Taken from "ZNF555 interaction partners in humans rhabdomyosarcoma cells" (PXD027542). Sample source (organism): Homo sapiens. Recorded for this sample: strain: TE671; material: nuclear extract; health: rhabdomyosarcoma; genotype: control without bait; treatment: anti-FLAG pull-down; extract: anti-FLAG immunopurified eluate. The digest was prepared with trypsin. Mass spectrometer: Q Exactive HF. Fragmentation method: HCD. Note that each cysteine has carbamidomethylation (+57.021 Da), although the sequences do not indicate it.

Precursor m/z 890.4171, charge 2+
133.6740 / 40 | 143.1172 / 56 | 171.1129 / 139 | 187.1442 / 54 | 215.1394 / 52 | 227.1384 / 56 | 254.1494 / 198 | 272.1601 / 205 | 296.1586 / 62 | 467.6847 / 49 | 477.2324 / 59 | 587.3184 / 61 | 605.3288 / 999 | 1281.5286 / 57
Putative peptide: VATLNSEEESDPPTYK (confidence 90%)
Theoretical neutral mass: 1778.8210 Da; Precursor mass error: -0.8 ppm; Share of listed intensity explained: 90%; Bond coverage: 4 of 15; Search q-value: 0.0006
Explained peaks: 605.3288 y5, 1281.5286 y11, 171.1129 b2, 272.1601 b3, 587.3184 y5-H2O, 254.1494 b3-H2O, 143.1172 a2, 187.1442 int(TL-CO), 215.1394 int(TL), 296.1586 int(PPT)